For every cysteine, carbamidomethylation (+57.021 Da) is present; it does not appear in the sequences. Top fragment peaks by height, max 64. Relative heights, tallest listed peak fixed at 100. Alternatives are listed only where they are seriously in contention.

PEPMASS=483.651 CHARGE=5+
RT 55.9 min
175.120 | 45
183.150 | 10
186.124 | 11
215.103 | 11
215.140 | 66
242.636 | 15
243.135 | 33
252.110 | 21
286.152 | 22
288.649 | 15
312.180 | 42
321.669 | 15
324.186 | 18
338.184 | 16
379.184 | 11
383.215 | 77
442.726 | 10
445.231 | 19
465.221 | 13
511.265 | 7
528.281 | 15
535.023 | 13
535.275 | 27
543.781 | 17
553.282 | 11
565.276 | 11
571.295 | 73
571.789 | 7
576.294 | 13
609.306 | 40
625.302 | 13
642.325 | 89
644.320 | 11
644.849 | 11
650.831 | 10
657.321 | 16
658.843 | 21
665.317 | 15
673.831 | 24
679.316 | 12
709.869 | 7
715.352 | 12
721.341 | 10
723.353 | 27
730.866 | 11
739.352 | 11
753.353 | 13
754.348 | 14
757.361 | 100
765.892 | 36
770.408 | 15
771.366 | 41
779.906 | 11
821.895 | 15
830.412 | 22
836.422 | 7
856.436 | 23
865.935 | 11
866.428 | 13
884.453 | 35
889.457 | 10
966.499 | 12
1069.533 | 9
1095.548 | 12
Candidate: LELREENPLNHNVVDASTAHR (high)
Formula: C101H164N34O35
Bonds covered: 12 of 20
Source protein: BCL-6 corepressor (BCOR, Q6W2J9)
Protein positions: 43-63
Taxon: Homo sapiens
Observed mass: 2413.219 Da
Stretches of unproven order: L1-E2, L3-E6, P8-H11, N12-V13
Labelled peaks:
  175.120 y1
  312.180 y2
  383.215 y3
  242.636 y4^2+
  571.295 y5
  286.152 y5^2+
  642.325 y6
  321.669 y6^2+
  757.361 y7
  379.184 y7^2+
  856.436 y8
  1069.533 y10
  535.275 y10^2+
  765.892 y14^2+
  243.135 b2
  770.408 b6
  884.453 b7
  442.726 b7^2+
  779.906 b13^2+
  644.320 b17^3+
  553.282 y5-18
  625.302 y6-17
  739.352 y7-18
  866.428 b7-18
  215.140 a2
  215.103 int(VD)
  252.110 int(NH)
  465.221 int(NHNV)
  528.281 int(ELRE)
  576.294 int(PLNHN)

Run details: The sample originates from Homo sapiens. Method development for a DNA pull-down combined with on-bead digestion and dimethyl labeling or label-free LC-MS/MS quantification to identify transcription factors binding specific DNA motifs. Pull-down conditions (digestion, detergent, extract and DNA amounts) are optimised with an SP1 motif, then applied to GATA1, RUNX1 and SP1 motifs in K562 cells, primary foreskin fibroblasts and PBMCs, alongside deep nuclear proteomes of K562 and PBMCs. Sample details: treatment: SP1 motif DNA; method: label-free; reduction/alkylation: TCEP and MMTS. Digestion of the proteins employed trypsin. Ion dissociation was performed by HCD.